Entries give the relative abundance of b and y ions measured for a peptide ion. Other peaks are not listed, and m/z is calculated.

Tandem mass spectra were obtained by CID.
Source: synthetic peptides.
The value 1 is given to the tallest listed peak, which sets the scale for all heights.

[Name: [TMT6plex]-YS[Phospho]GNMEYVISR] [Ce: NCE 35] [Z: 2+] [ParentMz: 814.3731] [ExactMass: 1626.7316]
mass,Intensity,assignment
375.24,0.01,y3
393.23,0.02,b1
474.30,0.02,y4
560.23,0.03,b2
618.26,0.01,y10++
637.37,0.03,y5
731.30,0.02,b4
766.41,1.00,y6
862.34,0.01,b5
897.45,0.01,y7
991.38,0.03,b6
1068.51,0.09,y9
1154.44,0.02,b7
1253.51,0.02,b8
1366.60,0.01,b9

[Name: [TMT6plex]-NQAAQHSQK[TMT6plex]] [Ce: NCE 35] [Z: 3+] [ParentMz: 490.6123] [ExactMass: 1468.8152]
mass,Intensity,assignment
296.19,0.01,y3++
344.21,0.02,b1
364.72,0.45,y4++
376.28,0.29,y1
428.75,0.03,y5++
440.24,0.53,b6++
464.26,0.08,y6++
472.27,0.25,b2
483.75,0.46,b7++
504.33,0.44,y2
543.31,0.17,b3
547.78,0.13,b8++
591.37,1.00,y3
614.35,0.26,b4
728.43,0.22,y4
742.40,0.83,b5
879.46,0.04,b6

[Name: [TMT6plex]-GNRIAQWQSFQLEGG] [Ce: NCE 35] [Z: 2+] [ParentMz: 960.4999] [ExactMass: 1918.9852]
mass,Intensity,assignment
503.25,0.04,y5
528.30,0.04,b7++
557.34,0.07,b3
592.33,0.05,b8++
635.85,0.11,b9++
670.42,0.05,b4
709.38,0.12,b10++
737.35,0.02,y7
741.46,0.11,b5
773.41,1.00,b11++
817.41,0.04,y14++
829.95,0.30,b12++
865.41,0.05,y8
869.52,0.16,b6
894.47,1.00,b13++
922.98,0.21,b14++
1051.48,0.04,y9
1055.59,0.11,b7
1183.65,0.16,b8
1270.69,0.05,b9
1417.75,0.07,b10
1545.81,0.04,b11

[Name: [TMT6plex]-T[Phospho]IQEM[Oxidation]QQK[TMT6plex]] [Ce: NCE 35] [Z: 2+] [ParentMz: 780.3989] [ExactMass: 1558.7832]
mass,Intensity,assignment
376.28,0.55,y1
390.22,0.05,y4++
411.18,0.54,b1
454.74,0.02,y5++
504.33,0.22,y2
518.77,0.03,y6++
524.27,0.09,b2
575.31,0.05,y7++
632.39,0.20,y3
652.33,0.59,b3
781.37,0.02,b4
908.47,0.41,y5
928.40,0.16,b5
1036.53,0.68,y6
1056.46,0.20,b6
1149.61,1.00,y7
1184.52,0.21,b7